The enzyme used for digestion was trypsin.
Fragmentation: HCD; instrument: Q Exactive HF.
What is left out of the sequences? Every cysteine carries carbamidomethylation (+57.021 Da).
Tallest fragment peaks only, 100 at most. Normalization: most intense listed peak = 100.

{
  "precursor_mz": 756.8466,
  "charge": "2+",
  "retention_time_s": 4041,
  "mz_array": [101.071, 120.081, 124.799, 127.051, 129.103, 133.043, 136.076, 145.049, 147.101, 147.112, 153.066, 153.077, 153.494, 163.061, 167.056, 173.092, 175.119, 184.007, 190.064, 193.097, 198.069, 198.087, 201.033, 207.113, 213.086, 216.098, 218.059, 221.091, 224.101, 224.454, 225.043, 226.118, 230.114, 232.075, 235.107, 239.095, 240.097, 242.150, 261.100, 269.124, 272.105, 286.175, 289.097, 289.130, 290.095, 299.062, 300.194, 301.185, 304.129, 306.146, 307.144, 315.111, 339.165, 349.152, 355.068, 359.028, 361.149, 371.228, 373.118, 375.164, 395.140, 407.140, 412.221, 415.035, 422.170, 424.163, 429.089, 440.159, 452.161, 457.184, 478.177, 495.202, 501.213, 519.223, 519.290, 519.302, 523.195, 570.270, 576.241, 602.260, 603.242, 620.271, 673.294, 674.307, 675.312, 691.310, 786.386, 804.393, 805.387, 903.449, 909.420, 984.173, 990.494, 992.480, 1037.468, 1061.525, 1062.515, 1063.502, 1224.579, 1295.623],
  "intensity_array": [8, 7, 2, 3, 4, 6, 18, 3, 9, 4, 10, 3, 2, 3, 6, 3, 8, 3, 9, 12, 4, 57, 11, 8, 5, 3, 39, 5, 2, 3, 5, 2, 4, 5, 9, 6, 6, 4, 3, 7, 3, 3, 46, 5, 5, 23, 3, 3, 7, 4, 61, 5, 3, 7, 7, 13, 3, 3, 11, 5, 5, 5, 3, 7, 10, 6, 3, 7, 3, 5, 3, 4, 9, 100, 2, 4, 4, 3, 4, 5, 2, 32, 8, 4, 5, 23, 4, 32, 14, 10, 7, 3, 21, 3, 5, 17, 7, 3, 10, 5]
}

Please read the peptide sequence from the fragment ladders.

Precursor neutral mass is 1511.679 Da (m/z 756.8466, charge state 2+).

y ions, from the C-terminus, starting at water plus a proton (19.018):
y1 147.112: +128.094 = K
y2 307.144: +160.032 = C(+57.02)
y3 422.170: +115.026 = D
y4 519.223: +97.053 = P
y5 620.271: +101.048 = T
y6 691.310: +71.039 = A
y7 804.393: +113.083 = L/I
y8 903.449: +99.056 = V
y9 990.494: +87.045 = S
y10 1061.525: +71.031 = A
y11 1224.579: +163.054 = Y
y12 1295.623: +71.044 = A
Delta (MH+ - last y): 217.06 = a gap, perhaps C(+57.02) + G

b-ion ladder, read starting at the N-terminus, from a single proton (1.007):
b2 218.059: +217.052 = a gap, perhaps C(+57.02) + G
b3 289.097: +71.038 = A
b4 452.161: +163.064 = Y
b5 523.195: +71.034 = A

Combined: (217.052 Da)AYASVLATPDCK. These steps give only the mass of each gap. Mass does not tell L from I, so L stands for either.

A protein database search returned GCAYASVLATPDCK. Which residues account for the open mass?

217.052: GC(+57.02), 217.052 by calculation
The peptide's calculated mass is 1511.675 Da.

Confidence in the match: firm
Ion assignments:
519.22  y4
307.14  y2
289.10  b3
218.06  b2
620.27  y5
804.39  y7
691.31  y6
990.49  y9
136.08  immonium Y
1061.53  y10
373.12  int. PDC
903.45  y8
422.17  y3
1224.58  y11
501.21  y4-H2O
235.11  int. AY
190.06  a2
207.11  int. AY-CO
673.29  y6-H2O
424.16  a4
133.04  immonium C(cam)
232.08  int. CA
1295.62  y12
213.09  int. PD
602.26  y5-H2O
395.14  int. CAY
147.11  y1
306.15  int. AYA
786.39  y7-H2O
523.20  b5
129.10  y1-H2O
495.20  a5
371.23  int. ASVL
286.18  int. LAT
300.19  int. SVL
173.09  int. AT
452.16  b4
261.10  a3
603.24  y5-NH3